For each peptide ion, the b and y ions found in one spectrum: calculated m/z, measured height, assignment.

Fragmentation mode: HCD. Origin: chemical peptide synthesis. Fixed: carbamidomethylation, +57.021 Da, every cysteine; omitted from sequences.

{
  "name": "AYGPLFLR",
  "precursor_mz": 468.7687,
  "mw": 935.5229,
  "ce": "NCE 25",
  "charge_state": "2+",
  "mz": [175.119, 235.108, 288.203, 292.129, 323.208, 351.719, 433.250, 435.271, 548.355, 645.408, 702.430, 865.493],
  "intensity": [2, 21, 3, 7, 24, 19, 6, 11, 8, 18, 100, 3],
  "label": ["y1", "b2", "y2", "b3", "y5++", "y6++", "y7++", "y3", "y4", "y5", "y6", "y7"]
}

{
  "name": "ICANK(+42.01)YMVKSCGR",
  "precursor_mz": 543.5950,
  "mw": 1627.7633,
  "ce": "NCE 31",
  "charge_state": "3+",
  "mz": [175.119, 274.122, 304.153, 392.171, 419.207, 479.203, 500.739, 585.792, 607.298, 642.813, 678.332, 706.366, 758.347, 837.407, 1000.470, 1170.576, 1284.619],
  "intensity": [2, 12, 1, 4, 4, 16, 5, 16, 22, 31, 100, 16, 100, 24, 26, 5, 2],
  "label": ["y1", "b2", "y5++", "y3", "y7++", "y4", "y8++", "y9++", "y5", "y10++", "y11++", "y6", "y12++", "y7", "y8", "y9", "y10"]
}

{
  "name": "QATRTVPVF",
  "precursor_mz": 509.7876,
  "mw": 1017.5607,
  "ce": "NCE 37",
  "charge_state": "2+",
  "mz": [166.086, 200.103, 265.155, 279.653, 329.188, 362.207, 377.714, 427.248, 457.252, 558.299, 657.368, 754.421, 819.472, 853.489, 890.509],
  "intensity": [69, 2, 8, 4, 17, 17, 13, 2, 7, 32, 100, 4, 14, 23, 9],
  "label": ["y1", "b2", "y2", "b5++", "b6++", "y3", "b7++", "b8++", "b4", "b5", "b6", "b7", "y7", "b8", "y8"]
}

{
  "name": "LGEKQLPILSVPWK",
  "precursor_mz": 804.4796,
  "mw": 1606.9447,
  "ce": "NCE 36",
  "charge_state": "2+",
  "mz": [147.113, 171.113, 300.155, 333.192, 383.727, 428.250, 430.245, 529.313, 556.309, 616.345, 669.393, 729.429, 766.446, 879.530, 939.566, 992.614, 1052.650, 1079.646, 1178.714, 1180.709],
  "intensity": [8, 7, 6, 24, 3, 6, 100, 7, 25, 8, 22, 7, 3, 8, 24, 3, 8, 2, 2, 2],
  "label": ["y1", "b2", "b3", "y2", "b7++", "b4", "y3", "y4", "b5", "y5", "b6", "y6", "b7", "b8", "y8", "b9", "y9", "b10", "b11", "y10"]
}

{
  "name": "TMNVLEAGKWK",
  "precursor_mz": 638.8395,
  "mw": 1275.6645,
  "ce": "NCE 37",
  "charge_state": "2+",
  "mz": [147.113, 233.095, 333.192, 347.138, 446.207, 461.287, 518.309, 522.795, 589.346, 718.388, 831.472, 930.541, 1044.584, 1130.566],
  "intensity": [19, 99, 55, 97, 18, 16, 38, 3, 63, 60, 100, 30, 48, 2],
  "label": ["y1", "b2", "y2", "b3", "b4", "y3", "y4", "y9++", "y5", "y6", "y7", "y8", "y9", "b10"]
}

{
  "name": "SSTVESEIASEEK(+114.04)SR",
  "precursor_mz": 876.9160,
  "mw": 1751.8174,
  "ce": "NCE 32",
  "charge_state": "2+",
  "mz": [175.071, 175.119, 262.151, 276.119, 375.187, 504.289, 591.262, 633.331, 689.826, 720.305, 746.344, 762.374, 833.389, 849.406, 904.426, 920.443, 1033.527, 1162.570, 1249.602, 1378.645, 1477.713],
  "intensity": [2, 5, 6, 11, 7, 9, 2, 14, 1, 4, 2, 13, 3, 57, 1, 100, 59, 27, 68, 49, 6],
  "label": ["b2", "y1", "y2", "b3", "b4", "y3", "b6", "y4", "y11++", "b7", "b13++", "y5", "b8", "y6", "b9", "y7", "y8", "y9", "y10", "y11", "y12"]
}

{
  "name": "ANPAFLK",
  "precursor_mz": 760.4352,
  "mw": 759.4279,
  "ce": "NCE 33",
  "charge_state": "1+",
  "mz": [147.113, 186.087, 260.197, 283.140, 354.177, 407.265, 478.302, 501.246, 575.355, 614.330, 689.398],
  "intensity": [15, 28, 15, 30, 69, 45, 6, 38, 100, 11, 4],
  "label": ["y1", "b2", "y2", "b3", "b4", "y3", "y4", "b5", "y5", "b6", "y6"]
}

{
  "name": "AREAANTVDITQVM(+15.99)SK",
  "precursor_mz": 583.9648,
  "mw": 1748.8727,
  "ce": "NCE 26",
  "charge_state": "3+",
  "mz": [147.113, 234.145, 355.181, 357.188, 357.680, 381.180, 407.214, 411.723, 428.225, 464.728, 480.249, 499.262, 521.270, 571.794, 608.307, 613.305, 697.353, 709.355, 714.353, 813.421, 822.439, 928.448, 937.466, 1036.534, 1041.532],
  "intensity": [6, 8, 6, 3, 27, 13, 4, 5, 3, 16, 18, 9, 3, 8, 19, 19, 6, 54, 67, 16, 18, 47, 100, 6, 8],
  "label": ["y1", "y2", "y6++", "b3", "b7++", "y3", "b8++", "y7++", "b4", "b9++", "y4", "b5", "b10++", "b11++", "y5", "b6", "y13++", "y6", "b7", "b8", "y7", "b9", "y8", "y9", "b10"]
}

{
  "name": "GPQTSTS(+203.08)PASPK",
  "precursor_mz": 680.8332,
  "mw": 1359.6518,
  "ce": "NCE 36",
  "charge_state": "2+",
  "mz": [147.113, 155.081, 244.166, 283.140, 331.198, 384.188, 471.220, 499.287, 572.267, 789.399, 890.447, 977.479, 1078.526],
  "intensity": [6, 27, 47, 20, 24, 8, 3, 100, 2, 3, 3, 10, 9],
  "label": ["y1", "b2", "y2", "b3", "y3", "b4", "b5", "y5", "b6", "y6", "y7", "y8", "y9"]
}

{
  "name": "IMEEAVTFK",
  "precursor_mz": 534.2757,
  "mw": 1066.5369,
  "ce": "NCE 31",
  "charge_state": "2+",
  "mz": [147.113, 245.132, 294.181, 374.174, 395.229, 477.734, 494.297, 565.334, 694.377, 823.420, 954.460],
  "intensity": [9, 18, 9, 3, 27, 3, 10, 15, 21, 100, 56],
  "label": ["y1", "b2", "y2", "b3", "y3", "y8++", "y4", "y5", "y6", "y7", "y8"]
}

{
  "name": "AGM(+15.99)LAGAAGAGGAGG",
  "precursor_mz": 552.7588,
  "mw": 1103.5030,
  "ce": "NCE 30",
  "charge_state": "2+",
  "mz": [129.066, 133.061, 204.098, 261.119, 276.101, 318.141, 389.185, 446.199, 460.222, 517.244, 588.281, 645.295, 659.318, 716.340, 787.377, 901.420, 972.457],
  "intensity": [21, 100, 24, 9, 48, 28, 43, 37, 29, 52, 35, 13, 24, 39, 13, 47, 12],
  "label": ["b2", "y2", "y3", "y4", "b3", "y5", "b4", "y7", "b5", "b6", "b7", "y10", "b8", "b9", "b10", "b12", "b13"]
}